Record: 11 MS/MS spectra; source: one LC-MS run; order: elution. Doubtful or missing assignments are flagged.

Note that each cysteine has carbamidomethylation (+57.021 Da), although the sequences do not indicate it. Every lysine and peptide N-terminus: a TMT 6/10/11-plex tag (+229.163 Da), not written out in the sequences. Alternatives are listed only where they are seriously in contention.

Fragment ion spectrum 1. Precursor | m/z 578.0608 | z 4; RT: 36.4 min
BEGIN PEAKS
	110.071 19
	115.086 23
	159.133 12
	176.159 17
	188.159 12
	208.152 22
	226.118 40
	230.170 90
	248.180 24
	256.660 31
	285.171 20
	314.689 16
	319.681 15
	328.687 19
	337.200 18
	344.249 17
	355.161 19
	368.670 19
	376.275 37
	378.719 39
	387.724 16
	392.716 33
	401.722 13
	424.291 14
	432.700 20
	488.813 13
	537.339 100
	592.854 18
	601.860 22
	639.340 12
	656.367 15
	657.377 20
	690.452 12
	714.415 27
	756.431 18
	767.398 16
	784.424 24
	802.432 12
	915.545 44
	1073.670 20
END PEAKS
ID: RGS[Phospho]GSQPQEPENKK
P(correct): 95%
Protein match: Nuclear autoantigen Sp-100 (SP100, P23497)
Identified fragments: 226.12 (internal-QP), 230.17 (cleaved tag), 256.66 (b3-H3PO4^2), 285.17 (b4-H3PO4^2), 328.69 (b5-H3PO4^2), 355.16 (internal-PQE), 368.67 (b5-H2O^2), 376.28 (y1), 392.72 (b6-H3PO4^2), 424.29 (y3^2), 432.70 (b6-H2O^2), 488.81 (y4^2), 537.34 (y5^2), 592.85 (y6-H2O^2), 601.86 (y6^2), 656.37 (b5-H3PO4), 657.38 (y7-NH3^2), 714.42 (y8^2), 784.42 (b6-H3PO4), 1073.67 (y5)

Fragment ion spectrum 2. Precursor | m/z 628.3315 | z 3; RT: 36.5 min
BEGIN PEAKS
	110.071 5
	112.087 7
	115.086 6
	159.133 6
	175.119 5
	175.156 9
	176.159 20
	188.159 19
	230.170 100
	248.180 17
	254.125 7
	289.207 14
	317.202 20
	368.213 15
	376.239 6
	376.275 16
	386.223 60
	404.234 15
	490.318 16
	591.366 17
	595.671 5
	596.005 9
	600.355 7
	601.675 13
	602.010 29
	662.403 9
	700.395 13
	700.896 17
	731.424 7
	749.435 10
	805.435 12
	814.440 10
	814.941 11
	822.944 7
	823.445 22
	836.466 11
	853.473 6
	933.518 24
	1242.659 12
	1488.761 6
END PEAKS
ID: SS[Phospho]PVNRPSSATNK
P(correct): 55%
Competing matches: SSPVNRPS[Phospho]SATNK (prob. 35%); SSPVNRPSS[Phospho]ATNK (prob. 5%)
Protein match: E1A-binding protein p400 (EP400, Q96L91)
Identified fragments (best match): 112.09 (immonium R-NH3), 230.17 (cleaved tag), 289.21 (a1), 317.20 (b1), 376.28 (y1), 386.22 (b2-H3PO4), 490.32 (y2), 591.37 (y3), 595.67 (prec-H3PO4^3), 596.01 (prec-H3PO4^3 13C), 662.40 (y4), 700.40 (y11^2), 700.90 (y11^2 13C), 731.42 (y5-H2O), 749.44 (y5), 836.47 (y6), 933.52 (y7)

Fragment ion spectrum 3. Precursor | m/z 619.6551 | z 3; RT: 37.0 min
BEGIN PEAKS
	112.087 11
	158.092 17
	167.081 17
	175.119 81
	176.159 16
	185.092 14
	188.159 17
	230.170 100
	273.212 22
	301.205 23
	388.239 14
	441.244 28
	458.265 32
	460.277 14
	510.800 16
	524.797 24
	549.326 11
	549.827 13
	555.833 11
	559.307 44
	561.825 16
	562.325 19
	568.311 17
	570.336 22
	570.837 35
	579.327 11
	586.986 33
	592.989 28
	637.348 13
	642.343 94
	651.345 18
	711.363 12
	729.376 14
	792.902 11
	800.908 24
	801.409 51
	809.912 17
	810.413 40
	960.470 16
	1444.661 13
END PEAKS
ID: ASSSKES[Phospho]PSPSVR
P(correct): 98%
Protein match: Coiled-coil and C2 domain-containing protein 1B (CC2D1B, Q5T0F9)
Identified fragments: 112.09 (immonium R-NH3), 158.09 (y1-NH3), 175.12 (y1), 230.17 (cleaved tag), 273.21 (a1), 301.21 (b1), 388.24 (b2), 441.24 (y4-NH3), 458.27 (y4), 460.28 (b5^2), 524.80 (b6^2), 559.31 (b7-H3PO4^2), 586.99 (prec-H3PO4^3), 642.34 (y6), 651.35 (b9-H3PO4^2), 711.36 (y7-H3PO4)

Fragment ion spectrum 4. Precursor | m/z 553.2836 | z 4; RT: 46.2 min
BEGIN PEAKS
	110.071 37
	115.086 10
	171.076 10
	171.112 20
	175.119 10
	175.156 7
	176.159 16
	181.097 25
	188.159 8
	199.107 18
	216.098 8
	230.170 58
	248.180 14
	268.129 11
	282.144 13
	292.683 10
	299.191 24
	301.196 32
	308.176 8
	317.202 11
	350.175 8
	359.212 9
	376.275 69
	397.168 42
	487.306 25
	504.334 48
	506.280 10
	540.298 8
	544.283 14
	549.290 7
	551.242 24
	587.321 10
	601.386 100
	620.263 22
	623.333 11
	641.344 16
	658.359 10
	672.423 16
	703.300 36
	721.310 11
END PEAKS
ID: S[Phospho]PGSTPTTPTSSQAPQK
P(correct): 98%
Protein match: Nuclear pore complex protein Nup214 (NUP214, P35658)
Identified fragments: 171.11 (internal-TP-CO), 181.10 (internal-TP-H2O), 199.11 (internal-TP), 216.10 (internal-SQ), 230.17 (cleaved tag), 292.68 (y3-NH3^2), 301.20 (y3^2), 376.28 (y1), 397.17 (b1), 487.31 (y2-NH3), 504.33 (y2), 540.30 (b4-H3PO4), 551.24 (b3), 601.39 (y3), 620.26 (b4-H2O), 641.34 (b5-H3PO4), 672.42 (y4), 721.31 (b5-H2O)

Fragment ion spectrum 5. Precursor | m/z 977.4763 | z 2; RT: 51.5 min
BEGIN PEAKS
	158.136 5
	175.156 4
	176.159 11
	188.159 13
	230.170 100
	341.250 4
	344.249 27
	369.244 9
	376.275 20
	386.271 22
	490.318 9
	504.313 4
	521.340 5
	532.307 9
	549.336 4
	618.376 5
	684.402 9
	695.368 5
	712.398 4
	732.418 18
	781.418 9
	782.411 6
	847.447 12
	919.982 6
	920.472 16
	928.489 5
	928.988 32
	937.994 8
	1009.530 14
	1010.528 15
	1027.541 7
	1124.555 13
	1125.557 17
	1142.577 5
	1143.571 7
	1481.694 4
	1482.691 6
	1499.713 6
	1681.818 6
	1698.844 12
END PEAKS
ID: RYYS[Phospho]IDDNQNK
P(correct): 99%
Protein match: Nuclear receptor coactivator 7 (NCOA7, Q8NI08)
Identified fragments: 230.17 (cleaved tag), 376.28 (y1), 386.27 (b1), 490.32 (y2), 521.34 (a2), 532.31 (b2-NH3), 549.34 (b2), 618.38 (y3), 684.40 (a3), 695.37 (b3-NH3), 712.40 (b3), 732.42 (y4), 781.42 (b4-H3PO4), 847.45 (y5), 928.49 (prec-H3PO4^2), 1009.53 (b6-H3PO4), 1010.53 (b6-H3PO4 13C), 1124.56 (b7-H3PO4), 1125.56 (b7-H3PO4 13C)

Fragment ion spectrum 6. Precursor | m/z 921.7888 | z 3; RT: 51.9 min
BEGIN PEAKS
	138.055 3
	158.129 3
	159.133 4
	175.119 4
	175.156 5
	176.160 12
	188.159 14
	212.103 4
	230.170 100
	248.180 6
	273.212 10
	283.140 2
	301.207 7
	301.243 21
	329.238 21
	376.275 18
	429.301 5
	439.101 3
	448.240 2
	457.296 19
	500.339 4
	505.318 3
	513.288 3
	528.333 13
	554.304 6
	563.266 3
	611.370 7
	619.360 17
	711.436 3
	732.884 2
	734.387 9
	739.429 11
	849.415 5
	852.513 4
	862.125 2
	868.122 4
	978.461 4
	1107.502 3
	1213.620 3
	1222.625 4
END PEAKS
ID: VQAM[Oxidation]QIS[Phospho]SEKEEDDNEK
P(correct): 50%
Competing matches: VQAM[Oxidation]QISS[Phospho]EKEEDDNEK (prob. 40%)
Protein match: Protein CDV3 homolog (CDV3, Q9UKY7)
Identified fragments (best match): 230.17 (cleaved tag), 301.24 (a1), 329.24 (b1), 376.28 (y1), 429.30 (a2), 457.30 (b2), 500.34 (a3), 505.32 (y2), 528.33 (b3), 611.37 (b4-CH4SO), 619.36 (y3), 732.88 (y8^2), 734.39 (y4), 739.43 (b5-CH4SO), 849.42 (y5), 852.51 (b6-CH4SO), 978.46 (y6), 1107.50 (y7)

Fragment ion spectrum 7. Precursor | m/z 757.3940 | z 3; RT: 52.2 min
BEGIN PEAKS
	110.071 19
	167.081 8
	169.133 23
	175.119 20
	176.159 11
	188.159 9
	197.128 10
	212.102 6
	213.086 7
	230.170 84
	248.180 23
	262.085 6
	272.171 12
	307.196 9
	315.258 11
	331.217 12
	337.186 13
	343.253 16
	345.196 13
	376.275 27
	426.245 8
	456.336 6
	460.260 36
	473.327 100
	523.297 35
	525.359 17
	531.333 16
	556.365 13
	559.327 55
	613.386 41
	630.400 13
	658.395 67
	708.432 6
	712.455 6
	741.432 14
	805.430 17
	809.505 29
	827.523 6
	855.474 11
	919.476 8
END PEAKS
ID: TEVVM[Oxidation]NSQQTPVGT[Phospho]PK
P(correct): 90%
Protein match: Paralemmin-1 (PALM, O75781)
Identified fragments: 169.13 (internal-PV-CO), 197.13 (internal-PV), 230.17 (cleaved tag), 262.09 (internal-M[Oxidation]N), 307.20 (y4-H3PO4^2), 331.22 (b1), 376.28 (y1), 460.26 (b2), 473.33 (y2), 531.33 (a3), 556.37 (y3-H3PO4), 559.33 (b3), 613.39 (y4-H3PO4), 630.40 (a4), 658.40 (b4), 712.46 (y5-H3PO4), 741.43 (b5-CH4SO), 805.43 (b5), 809.51 (y6-H3PO4), 855.47 (b6-CH4SO), 919.48 (b6)

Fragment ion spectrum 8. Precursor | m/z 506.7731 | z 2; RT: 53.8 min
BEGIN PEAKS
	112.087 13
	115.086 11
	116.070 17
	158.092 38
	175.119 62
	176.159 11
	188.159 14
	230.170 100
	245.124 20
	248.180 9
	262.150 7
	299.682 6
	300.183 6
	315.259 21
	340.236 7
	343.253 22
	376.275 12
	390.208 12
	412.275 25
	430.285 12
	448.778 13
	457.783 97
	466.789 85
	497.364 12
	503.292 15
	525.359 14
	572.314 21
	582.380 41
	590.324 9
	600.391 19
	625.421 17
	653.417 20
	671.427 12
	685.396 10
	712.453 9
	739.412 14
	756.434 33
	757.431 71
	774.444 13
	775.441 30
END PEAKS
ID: LS[Phospho]LGASR
P(correct): 85%
Competing matches: IS[Phospho]LGASR (prob. 15%)
Identified fragments (best match): 112.09 (immonium R-NH3), 158.09 (y1-NH3), 175.12 (y1), 230.17 (cleaved tag), 245.12 (y2-NH3), 262.15 (y2), 315.26 (a1), 343.25 (b1), 390.21 (y4), 412.28 (b2-H3PO4), 457.78 (prec-H3PO4^2), 503.29 (y5), 525.36 (b3-H3PO4), 572.31 (y6-H3PO4), 582.38 (b4-H3PO4), 653.42 (b5-H3PO4)

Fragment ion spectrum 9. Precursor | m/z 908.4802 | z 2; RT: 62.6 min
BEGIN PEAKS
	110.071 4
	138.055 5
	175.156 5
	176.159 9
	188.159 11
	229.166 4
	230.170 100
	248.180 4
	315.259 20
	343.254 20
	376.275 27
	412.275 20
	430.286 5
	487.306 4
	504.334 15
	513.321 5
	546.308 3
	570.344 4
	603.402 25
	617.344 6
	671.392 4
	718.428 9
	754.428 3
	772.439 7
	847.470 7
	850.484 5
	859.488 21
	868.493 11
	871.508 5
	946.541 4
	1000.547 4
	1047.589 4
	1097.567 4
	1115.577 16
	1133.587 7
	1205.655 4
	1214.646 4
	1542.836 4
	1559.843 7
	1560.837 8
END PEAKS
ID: LST[Phospho]GTTVEDVQK
P(correct): 75%
Competing matches: LS[Phospho]TGTTVEDVQK (prob. 20%)
Protein match: Pleckstrin homology-like domain family B member 2 (PHLDB2, Q86SQ0)
Identified fragments (best match): 230.17 (cleaved tag), 315.26 (a1), 343.25 (b1), 376.28 (y1), 412.28 (b2-H2O), 430.29 (b2), 487.31 (y2-NH3), 504.33 (y2), 513.32 (b3-H3PO4), 570.34 (b4-H3PO4), 603.40 (y3), 671.39 (b5-H3PO4), 718.43 (y4), 772.44 (b6-H3PO4), 847.47 (y5), 859.49 (prec-H3PO4^2), 871.51 (b7-H3PO4), 946.54 (y6), 1000.55 (b8-H3PO4), 1047.59 (y7), 1115.58 (b9-H3PO4), 1205.66 (y9), 1214.65 (b10-H3PO4)

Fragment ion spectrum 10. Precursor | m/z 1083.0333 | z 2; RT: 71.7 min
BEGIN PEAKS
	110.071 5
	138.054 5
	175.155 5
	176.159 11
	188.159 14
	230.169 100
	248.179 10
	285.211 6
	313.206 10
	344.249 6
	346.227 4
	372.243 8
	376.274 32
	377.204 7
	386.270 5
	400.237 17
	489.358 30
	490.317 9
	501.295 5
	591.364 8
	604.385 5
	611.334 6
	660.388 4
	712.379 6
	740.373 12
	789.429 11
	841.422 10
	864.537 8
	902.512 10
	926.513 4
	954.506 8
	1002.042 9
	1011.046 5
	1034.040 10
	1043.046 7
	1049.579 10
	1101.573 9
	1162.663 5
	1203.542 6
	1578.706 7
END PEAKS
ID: M[Oxidation]SPNETLFLES[Phospho]TNK
P(correct): 95%
Identified fragments: 230.17 (cleaved tag), 376.27 (y1), 377.20 (b1), 400.24 (b2-CH4SO), 490.32 (y2), 591.36 (y3), 611.33 (b4-CH4SO), 660.39 (y4-H3PO4), 740.37 (b5-CH4SO), 789.43 (y5-H3PO4), 841.42 (b6-CH4SO), 902.51 (y6-H3PO4), 954.51 (b7-CH4SO), 1034.04 (prec-H3PO4^2), 1049.58 (y7-H3PO4), 1101.57 (b8-CH4SO), 1162.66 (y8-H3PO4)

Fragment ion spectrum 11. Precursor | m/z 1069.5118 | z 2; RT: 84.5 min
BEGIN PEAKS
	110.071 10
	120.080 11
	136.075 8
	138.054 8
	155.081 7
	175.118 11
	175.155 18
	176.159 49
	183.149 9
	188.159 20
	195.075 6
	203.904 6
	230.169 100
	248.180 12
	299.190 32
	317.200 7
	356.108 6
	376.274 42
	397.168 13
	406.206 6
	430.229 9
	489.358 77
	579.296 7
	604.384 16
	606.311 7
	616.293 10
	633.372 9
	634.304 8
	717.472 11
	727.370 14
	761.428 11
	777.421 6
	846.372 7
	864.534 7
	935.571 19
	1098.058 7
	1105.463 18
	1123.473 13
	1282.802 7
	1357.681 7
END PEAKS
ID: S[Phospho]MGETESGDAFLDLK
P(correct): 70%
Competing matches: SMGET[Phospho]ESGDAFLDLK (prob. 25%)
Protein match: Eukaryotic translation initiation factor 4E transporter (EIF4ENIF1, Q9NRA8)
Identified fragments (best match): 120.08 (immonium F), 230.17 (cleaved tag), 376.27 (y1), 397.17 (b1), 430.23 (b2-H3PO4), 489.36 (y2), 604.38 (y3), 616.29 (b4-H3PO4), 717.47 (y4), 864.53 (y5), 935.57 (y6), 1105.46 (b9-H3PO4)

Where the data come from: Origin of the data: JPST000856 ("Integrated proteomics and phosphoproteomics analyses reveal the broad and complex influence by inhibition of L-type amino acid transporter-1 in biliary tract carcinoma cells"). Organism(s): Homo sapiens. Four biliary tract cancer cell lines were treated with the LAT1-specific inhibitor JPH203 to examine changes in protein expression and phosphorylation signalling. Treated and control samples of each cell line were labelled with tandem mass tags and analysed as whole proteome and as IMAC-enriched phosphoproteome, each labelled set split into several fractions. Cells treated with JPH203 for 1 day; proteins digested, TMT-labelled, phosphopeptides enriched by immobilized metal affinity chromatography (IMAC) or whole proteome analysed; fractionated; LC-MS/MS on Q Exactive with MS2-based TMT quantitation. Recorded for this sample: strain: KKU-100; material: biliary tract cancer cells; extract: IMAC phosphopeptide enrichment. Enzymatic digestion was performed using trypsin. Analysis was carried out on Q Exactive.